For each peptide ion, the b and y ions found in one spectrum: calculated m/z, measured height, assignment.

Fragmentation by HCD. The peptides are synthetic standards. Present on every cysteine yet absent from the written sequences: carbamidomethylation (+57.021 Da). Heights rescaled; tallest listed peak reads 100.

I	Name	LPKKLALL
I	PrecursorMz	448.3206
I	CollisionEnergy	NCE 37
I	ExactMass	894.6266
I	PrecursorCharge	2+
#mass	Intensity	Annotation
132.102	45	y1
211.144	10	b2
245.186	23	y2
290.713	2	b5 2+
316.223	1	y3
326.231	89	b6 2+
339.239	9	b3
343.252	1	y6 2+
382.773	6	b7 2+
391.779	86	y7 2+
429.307	1	y4
467.334	30	b4
557.402	31	y5
580.418	8	b5
651.455	100	b6
685.497	43	y6
764.539	9	b7
782.550	24	y7

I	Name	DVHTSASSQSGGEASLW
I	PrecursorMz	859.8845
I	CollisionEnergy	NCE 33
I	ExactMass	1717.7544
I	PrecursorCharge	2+
#mass	Intensity	Annotation
205.097	100	y1
215.103	2	b2
318.181	56	y2
352.162	32	b3
393.175	1	b8 2+
405.213	3	y3
453.209	22	b4
457.204	3	b9 2+
476.250	2	y4
500.720	6	b10 2+
529.231	2	b11 2+
540.241	17	b5
557.742	18	b12 2+
611.278	26	b6
622.263	19	b13 2+
657.781	6	b14 2+
698.310	25	b7
701.297	6	b15 2+
785.342	8	b8
802.371	6	y16 2+
913.401	28	b9
1000.433	19	b10
1021.458	1	y10
1057.454	10	b11
1114.476	16	b12
1243.519	15	b13
1314.556	10	b14
1401.588	7	b15

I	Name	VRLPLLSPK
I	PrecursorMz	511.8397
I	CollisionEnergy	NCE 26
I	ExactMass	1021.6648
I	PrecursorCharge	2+
#mass	Intensity	Annotation
147.113	16	y1
244.166	95	y2
256.177	5	b2
331.198	25	y3
369.261	3	b3
390.261	2	b7 2+
444.282	6	y4
579.398	9	b5
654.419	5	y6
692.482	35	b6
767.503	11	y7
779.514	100	b7

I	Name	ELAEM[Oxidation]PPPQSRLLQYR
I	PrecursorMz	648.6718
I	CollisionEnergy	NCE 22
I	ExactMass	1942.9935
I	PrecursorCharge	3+
#mass	Intensity	Annotation
243.134	3	b2
314.171	2	b3
443.214	3	b4
468.275	1	y7 2+
580.830	1	y9 2+
590.249	7	b5
629.357	6	y10 2+
677.883	100	y11 2+
683.345	1	b12 2+
687.302	1	b6
751.401	20	y12 2+
815.922	9	y13 2+
851.441	14	y14 2+

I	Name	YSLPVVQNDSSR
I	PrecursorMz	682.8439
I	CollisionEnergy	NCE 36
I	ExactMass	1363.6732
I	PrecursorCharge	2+
#mass	Intensity	Annotation
175.119	5	y1
251.103	16	b2
262.151	2	y2
349.183	21	y3
353.659	1	y6 2+
403.194	1	y7 2+
464.210	4	y4
501.254	16	y9 2+
557.796	1	y10 2+
578.253	15	y5
706.311	33	y6
805.380	60	y7
904.448	26	y8
1001.501	100	y9
1114.585	4	y10
1201.617	3	y11